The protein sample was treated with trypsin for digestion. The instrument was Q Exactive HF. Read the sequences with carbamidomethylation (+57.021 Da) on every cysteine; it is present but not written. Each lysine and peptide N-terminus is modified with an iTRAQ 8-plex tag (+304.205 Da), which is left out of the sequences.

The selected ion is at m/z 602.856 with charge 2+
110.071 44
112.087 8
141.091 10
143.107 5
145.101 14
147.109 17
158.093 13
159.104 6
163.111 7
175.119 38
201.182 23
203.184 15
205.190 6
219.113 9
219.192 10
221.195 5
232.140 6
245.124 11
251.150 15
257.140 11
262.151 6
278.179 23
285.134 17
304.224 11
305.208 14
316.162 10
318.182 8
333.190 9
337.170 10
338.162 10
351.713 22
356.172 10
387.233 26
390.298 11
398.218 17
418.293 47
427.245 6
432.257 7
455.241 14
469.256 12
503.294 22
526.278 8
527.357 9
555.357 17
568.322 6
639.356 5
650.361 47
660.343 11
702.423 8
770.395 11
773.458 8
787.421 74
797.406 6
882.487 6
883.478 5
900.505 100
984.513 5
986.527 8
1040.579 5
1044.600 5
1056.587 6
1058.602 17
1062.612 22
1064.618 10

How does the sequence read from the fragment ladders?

Taking the precursor at m/z 602.856 with its charge of 2+, we get a neutral mass of 1203.697 Da.

y series (read from the C-terminus; start 19.018, water plus a proton):
y1 175.119: +156.101 = R
y2 262.151: +87.032 = S
y3 333.190: +71.039 = A
y4 432.257: +99.067 = V
y5 503.294: +71.037 = A
y6 650.361: +147.067 = F
y7 787.421: +137.060 = H
The whole peptide (MH+) lies 417.28 above the last y ion, matching L/I with the terminal +304.21

Here is the b series, read from the N-terminus and starting from a proton (1.007):
b1 418.293: +417.286 = L/I with the terminal +304.21
b2 555.357: +137.064 = H
b3 702.423: +147.066 = F
b4 773.458: +71.035 = A

The assignment is LHFAVASR, and calculation gives its mass as 1203.703 Da. The mass differences alone cannot distinguish L from I.

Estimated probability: 0.99
Annotated peaks:
110.071,immonium H
112.087,immonium R-NH3
158.093,y1-NH3
175.119,y1
219.113,int. FA
245.124,y2-NH3
257.140,int. HF-CO
262.151,y2
285.134,int. HF
316.162,y3-NH3
318.182,int. FAV
333.190,y3
356.172,int. HFA
387.233,b4++
390.298,a1
418.293,b1
432.257,y4
455.241,int. HFAV
503.294,y5
527.357,a2
555.357,b2
650.361,y6
702.423,b3
770.395,y7-NH3
773.458,b4
787.421,y7